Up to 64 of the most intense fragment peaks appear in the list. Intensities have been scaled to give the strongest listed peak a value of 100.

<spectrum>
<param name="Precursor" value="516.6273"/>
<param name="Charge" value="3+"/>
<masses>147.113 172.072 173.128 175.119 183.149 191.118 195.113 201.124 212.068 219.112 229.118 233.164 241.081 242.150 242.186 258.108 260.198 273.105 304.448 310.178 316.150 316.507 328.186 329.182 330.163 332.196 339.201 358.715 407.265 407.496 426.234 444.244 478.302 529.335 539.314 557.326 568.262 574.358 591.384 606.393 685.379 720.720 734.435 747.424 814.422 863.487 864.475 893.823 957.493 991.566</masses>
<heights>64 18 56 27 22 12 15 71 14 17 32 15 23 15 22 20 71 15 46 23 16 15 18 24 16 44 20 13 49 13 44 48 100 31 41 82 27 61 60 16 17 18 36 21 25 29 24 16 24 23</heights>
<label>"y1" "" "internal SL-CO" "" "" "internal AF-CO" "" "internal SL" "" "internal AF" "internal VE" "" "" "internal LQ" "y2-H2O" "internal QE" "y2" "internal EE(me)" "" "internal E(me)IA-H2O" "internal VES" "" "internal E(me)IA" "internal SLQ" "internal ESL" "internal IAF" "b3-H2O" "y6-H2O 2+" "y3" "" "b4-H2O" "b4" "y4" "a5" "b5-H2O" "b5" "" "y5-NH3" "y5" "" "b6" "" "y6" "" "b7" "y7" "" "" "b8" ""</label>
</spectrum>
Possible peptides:
1. KVESLQEE(me)IAFLK | 90%
PTMs: methylation on E8; Elemental formula: C71H118N16O22; Monoisotopic mass: 1546.8607 Da; Mass error: -0.4 ppm; Matched intensity: 77%; Backbone bonds with an ion: 9 of 12; Protein's organism: Homo sapiens; Observed mass: 1546.860 Da

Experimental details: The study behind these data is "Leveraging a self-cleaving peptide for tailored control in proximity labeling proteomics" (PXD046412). The material is from Homo sapiens. Conditions of this sample: material: cells; extract: streptavidin pull-down of biotinylated proteins. The digesting enzyme was trypsin. MS/MS acquired on Q Exactive HF. Fragment peaks have been charge-reduced to 1+ wherever their charge could be determined.